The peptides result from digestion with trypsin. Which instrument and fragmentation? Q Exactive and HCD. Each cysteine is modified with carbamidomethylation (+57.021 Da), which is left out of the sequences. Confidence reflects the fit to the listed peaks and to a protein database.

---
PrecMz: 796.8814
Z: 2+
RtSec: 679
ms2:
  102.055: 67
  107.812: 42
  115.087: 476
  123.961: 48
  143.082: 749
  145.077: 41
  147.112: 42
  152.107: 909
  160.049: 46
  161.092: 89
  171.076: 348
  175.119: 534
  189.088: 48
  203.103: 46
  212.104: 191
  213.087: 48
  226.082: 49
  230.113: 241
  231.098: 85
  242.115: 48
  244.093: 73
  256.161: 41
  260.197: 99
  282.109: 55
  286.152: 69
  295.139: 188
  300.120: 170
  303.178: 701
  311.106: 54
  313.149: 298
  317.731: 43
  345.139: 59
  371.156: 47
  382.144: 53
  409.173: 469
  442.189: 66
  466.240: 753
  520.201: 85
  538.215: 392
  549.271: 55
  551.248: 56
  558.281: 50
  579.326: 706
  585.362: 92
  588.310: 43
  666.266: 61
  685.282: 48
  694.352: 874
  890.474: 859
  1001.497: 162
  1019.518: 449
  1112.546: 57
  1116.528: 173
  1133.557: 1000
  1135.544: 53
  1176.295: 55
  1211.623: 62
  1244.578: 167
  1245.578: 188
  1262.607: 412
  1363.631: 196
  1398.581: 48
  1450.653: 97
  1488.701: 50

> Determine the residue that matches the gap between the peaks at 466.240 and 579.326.
The gap comes to 113.086. The residue that fits is leucine or isoleucine (L/I), residue mass 113.084.

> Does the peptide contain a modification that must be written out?
Yes. To report: crotonylation on K8.

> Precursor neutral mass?
Take the m/z, subtract 1.00728, multiply what remains by 2, and you get 1591.748 Da.

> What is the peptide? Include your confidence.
{"AASTENEK(cr)DLYQR": 0.99}

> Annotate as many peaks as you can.
imm. E 102.06 | a2 115.09 | b2 143.08 | int(ST-CO) 161.09 | int(ST-H2O) 171.08 | y1 175.12 | int(ST) 189.09 | int(TE-CO) 203.10 | b3-H2O 212.10 | int(TE-H2O) 213.09 | int(EN-H2O) 226.08 | b3 230.11 | int(TE) 231.10 | int(EN) 244.09 | y2-NH3 286.15 | y2 303.18 | b4-H2O 313.15 | int(TEN) 345.14 | b5-H2O 442.19 | y3 466.24 | y8-H2O^2+ 558.28 | y4 579.33 | b7-H2O 685.28 | y5 694.35 | y6 890.47 | y7-H2O 1001.50 | y7 1019.52 | y8-NH3 1116.53 | y8 1133.56 | y9-H2O 1244.58 | y9-NH3 1245.58 | y9 1262.61

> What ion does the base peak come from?
m/z 1133.557 corresponds to y8, i.e. the last 8 residues (NEKDLYQR), charge 1+.

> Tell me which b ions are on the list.
b2 and b3.

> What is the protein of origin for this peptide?
Respiratory nitrate reductase 1 beta chain (narH, P11349), residues 283 to 295.